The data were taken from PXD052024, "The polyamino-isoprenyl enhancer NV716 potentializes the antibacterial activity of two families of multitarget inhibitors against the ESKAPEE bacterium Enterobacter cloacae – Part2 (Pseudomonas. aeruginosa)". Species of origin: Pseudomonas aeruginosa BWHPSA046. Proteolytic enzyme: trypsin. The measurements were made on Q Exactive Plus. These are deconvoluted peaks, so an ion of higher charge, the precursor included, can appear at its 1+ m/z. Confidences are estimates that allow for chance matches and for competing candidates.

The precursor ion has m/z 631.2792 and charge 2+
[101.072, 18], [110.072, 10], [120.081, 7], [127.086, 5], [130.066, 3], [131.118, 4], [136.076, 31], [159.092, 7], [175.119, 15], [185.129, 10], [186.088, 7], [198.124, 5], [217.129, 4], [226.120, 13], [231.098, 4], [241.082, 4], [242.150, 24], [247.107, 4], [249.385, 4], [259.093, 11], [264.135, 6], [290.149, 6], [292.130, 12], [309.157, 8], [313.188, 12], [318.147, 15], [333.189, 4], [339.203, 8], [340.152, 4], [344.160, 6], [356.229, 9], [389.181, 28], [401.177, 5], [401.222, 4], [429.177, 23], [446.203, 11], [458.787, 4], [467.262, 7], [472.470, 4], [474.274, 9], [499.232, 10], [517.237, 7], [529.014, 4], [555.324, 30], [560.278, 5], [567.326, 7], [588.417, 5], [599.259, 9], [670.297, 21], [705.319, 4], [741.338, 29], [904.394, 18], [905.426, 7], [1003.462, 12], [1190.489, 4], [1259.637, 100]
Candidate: EEVYAAYC[Carbamidomethyl]TR
Match confidence: 0.99
Calculated mass: 1260.5445 Da
Explained intensity: 24%
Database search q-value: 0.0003
Precursor neutral mass: 1260.544 Da
Order not shown by the fragments: Y7-T9
Assigned peaks:
- immonium Y, 136.076
- y1, 175.119
- a2, 231.098
- b2-H2O, 241.082
- b2, 259.093
- b3-H2O, 340.152
- y4, 599.259
- y5, 670.297
- y6, 741.338
- y7, 904.394
- y8, 1003.462